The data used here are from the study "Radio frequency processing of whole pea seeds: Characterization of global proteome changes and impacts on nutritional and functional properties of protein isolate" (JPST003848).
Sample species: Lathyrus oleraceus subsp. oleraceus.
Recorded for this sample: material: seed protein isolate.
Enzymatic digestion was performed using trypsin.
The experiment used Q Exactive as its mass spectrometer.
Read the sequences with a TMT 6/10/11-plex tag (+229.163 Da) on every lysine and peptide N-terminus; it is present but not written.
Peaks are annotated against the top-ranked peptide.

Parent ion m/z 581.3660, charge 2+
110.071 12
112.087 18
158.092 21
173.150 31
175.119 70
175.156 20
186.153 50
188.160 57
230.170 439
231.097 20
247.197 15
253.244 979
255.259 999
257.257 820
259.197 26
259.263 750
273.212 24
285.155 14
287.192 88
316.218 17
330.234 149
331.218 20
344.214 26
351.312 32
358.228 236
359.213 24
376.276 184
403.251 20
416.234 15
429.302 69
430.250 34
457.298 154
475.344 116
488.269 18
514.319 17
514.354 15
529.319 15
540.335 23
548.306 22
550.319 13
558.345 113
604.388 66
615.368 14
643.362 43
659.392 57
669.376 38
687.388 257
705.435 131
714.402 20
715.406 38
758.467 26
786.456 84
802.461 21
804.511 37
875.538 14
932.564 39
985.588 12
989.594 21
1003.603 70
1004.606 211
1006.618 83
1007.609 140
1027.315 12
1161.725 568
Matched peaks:
y1	376.276
y2	475.344
y3	604.388
y4	705.435
y5	804.511
y6	875.538
b1	287.192
b2	358.228
b3	457.298
b4	558.345
b5	687.388
b6	786.456
y4-H2O²⁺	344.214
b4-H2O	540.335
b5-H2O	669.376
a1	259.197
a2	330.234
a3	429.302
a5	659.392
a6	758.467
prec	1161.725
intact tag	230.170
Proposed sequence: GAVTEVK
Estimated probability: 0.99
Other contenders: none found
PTMs: only the fixed ones; Calculated mass: 1160.7171 Da; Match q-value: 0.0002; Taxon: Pisum sativum; Measured neutral mass: 1160.717 Da; Stretches of unproven order: none